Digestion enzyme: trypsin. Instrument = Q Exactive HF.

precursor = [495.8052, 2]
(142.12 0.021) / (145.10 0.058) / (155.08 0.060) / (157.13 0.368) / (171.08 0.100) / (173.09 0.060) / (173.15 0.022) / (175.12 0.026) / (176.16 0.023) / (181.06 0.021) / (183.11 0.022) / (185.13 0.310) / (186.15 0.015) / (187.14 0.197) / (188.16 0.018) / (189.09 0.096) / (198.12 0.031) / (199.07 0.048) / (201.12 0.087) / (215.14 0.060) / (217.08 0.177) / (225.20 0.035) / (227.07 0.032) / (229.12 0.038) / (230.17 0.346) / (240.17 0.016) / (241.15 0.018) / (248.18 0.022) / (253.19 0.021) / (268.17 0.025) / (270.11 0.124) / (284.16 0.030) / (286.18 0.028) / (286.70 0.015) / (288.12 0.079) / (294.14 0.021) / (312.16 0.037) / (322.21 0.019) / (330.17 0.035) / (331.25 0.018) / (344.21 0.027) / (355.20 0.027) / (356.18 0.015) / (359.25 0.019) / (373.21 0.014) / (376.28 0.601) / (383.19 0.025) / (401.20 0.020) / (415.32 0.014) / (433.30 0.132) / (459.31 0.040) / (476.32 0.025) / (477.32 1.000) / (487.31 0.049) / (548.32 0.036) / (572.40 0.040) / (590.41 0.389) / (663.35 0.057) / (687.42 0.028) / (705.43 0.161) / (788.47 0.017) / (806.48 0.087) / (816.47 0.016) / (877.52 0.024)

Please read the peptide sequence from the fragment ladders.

Precursor m/z 495.8052 at 2+ works out to 989.596 Da neutral mass.

y series from the C-terminal end, starting value H2O + H+ (19.018):
y1 376.28: +357.26 = K(+229.16)
y2 477.32: +101.04 = T
y3 590.41: +113.09 = L/I
y4 705.43: +115.02 = D
y5 806.48: +101.05 = T
y6 877.52: +71.04 = A
Beyond the last y ion, up to the whole peptide (MH+): 113.08 = L/I

b series from the N-terminal end, starting value H+ (1.007):
b2 185.13: +184.12 = possibly A + L/I
b3 286.18: +101.05 = T
b4 401.20: +115.02 = D
From: last b ion; to: whole peptide (MH+ - H2O); difference: 571.39 = an unread stretch

Matched peptide: LATDLTK(tmt). Calculated mass: 989.596 Da. The masses do not tell L from I, so that choice is not read from the ladders.

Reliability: 99%
Fragment matches: 376.28 y1 | 477.32 y2 | 590.41 y3 | 705.43 y4 | 806.48 y5 | 877.52 y6 | 185.13 b2 | 286.18 b3 | 401.20 b4 | 359.25 y1-NH3 | 459.31 y2-H2O | 572.40 y3-H2O | 687.42 y4-H2O | 344.21 y4-H2O++ | 788.47 y5-H2O | 268.17 b3-H2O | 383.19 b4-H2O | 157.13 a2 | 373.21 a4 | 145.10 internal-AT-CO | 155.08 internal-AT-H2O | 173.09 internal-AT | 187.14 internal-LT-CO | 189.09 internal-TD-CO | 199.07 internal-TD-H2O | 201.12 internal-DL-CO | 215.14 internal-LT | 217.08 internal-TD | 229.12 internal-DL | 270.11 internal-ATD-H2O | 288.12 internal-ATD | 312.16 internal-TDL-H2O | 330.17 internal-TDL | 230.17 cleaved tag